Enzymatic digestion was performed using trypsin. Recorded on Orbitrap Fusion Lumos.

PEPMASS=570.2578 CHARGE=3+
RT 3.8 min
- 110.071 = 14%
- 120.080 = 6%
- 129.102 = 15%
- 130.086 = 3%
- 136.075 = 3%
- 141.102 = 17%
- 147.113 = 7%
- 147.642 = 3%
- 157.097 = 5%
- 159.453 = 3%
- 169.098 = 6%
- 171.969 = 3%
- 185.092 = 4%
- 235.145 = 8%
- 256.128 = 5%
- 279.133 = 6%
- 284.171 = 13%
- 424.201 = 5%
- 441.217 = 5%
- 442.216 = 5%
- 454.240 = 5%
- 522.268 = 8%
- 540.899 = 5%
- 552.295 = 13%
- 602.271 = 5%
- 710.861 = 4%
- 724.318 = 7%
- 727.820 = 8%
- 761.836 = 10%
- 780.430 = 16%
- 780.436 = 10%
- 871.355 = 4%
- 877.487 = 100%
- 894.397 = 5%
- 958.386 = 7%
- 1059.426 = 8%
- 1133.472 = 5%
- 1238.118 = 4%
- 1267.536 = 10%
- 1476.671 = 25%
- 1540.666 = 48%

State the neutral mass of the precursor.
Evaluating 3 × (m/z − 1.00728) gives 1707.752 Da.

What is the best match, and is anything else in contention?
APSSVAHTSM(+15.99)SDNGGFK (99%)

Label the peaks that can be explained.
1540.67: y15; 1476.67: y15-64; 141.10: a2; 129.10: y1-18; 110.07: imm. H; 1267.54: y12; 761.84: y15-18(2+); 522.27: y5; 1059.43: y10; 724.32: y7; 958.39: y9; 147.11: y1; 169.10: b2; 120.08: imm. F; 894.40: y9-64; 256.13: b3; 871.36: y8; 130.09: y1-17

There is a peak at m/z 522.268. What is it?
That's y5 at m/z 522.268, in other words the last 5 residues (NGGFK), charge 1+.

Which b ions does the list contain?
b2 and b3.

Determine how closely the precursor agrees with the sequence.
-0.4 ppm, based on a calculated m/z of 570.2580.

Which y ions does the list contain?
y1, y5, y7, y8, y9, y10, y12 and y15.